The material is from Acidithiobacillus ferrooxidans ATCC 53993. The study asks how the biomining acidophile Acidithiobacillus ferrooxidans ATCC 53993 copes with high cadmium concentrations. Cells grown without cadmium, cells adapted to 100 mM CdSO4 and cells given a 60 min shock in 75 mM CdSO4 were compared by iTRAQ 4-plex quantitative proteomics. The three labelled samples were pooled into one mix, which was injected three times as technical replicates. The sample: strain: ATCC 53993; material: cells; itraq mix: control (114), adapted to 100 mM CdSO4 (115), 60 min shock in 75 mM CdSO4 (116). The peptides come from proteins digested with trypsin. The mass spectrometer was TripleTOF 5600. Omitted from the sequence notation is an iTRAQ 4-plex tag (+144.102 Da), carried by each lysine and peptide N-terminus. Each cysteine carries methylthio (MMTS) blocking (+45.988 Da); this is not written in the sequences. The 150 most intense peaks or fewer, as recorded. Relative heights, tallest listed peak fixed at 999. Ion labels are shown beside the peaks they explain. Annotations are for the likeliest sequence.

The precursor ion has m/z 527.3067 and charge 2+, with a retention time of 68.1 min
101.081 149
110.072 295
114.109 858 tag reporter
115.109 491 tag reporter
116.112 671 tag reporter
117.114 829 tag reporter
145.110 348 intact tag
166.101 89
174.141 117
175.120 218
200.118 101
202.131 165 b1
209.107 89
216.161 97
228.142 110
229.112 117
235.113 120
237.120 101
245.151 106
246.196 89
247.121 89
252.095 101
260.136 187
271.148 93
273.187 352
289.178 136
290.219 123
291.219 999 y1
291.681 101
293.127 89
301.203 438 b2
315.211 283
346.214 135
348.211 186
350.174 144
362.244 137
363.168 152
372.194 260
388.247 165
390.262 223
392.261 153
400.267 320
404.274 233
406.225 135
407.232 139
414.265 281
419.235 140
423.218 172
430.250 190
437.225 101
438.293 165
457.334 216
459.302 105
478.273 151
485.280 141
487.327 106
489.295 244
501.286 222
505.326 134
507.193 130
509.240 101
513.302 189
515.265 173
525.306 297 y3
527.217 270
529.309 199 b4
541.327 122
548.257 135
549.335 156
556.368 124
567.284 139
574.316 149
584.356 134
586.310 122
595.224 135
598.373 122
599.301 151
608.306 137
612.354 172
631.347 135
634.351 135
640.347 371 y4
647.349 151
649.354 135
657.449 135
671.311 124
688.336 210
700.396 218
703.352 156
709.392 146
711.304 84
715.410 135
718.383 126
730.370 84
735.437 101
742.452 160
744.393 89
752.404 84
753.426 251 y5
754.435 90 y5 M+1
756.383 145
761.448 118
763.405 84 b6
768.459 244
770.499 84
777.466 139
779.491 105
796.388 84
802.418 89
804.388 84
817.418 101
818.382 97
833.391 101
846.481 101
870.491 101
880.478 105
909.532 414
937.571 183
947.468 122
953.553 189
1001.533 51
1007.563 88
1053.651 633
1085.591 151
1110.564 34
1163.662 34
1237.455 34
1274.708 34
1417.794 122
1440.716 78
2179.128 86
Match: GVLDSFK 99%
Molecular formula: C43[13C]6H80N10[15N]2O13 | Calculated mass: 1052.6110 Da | Intensity explained: 26%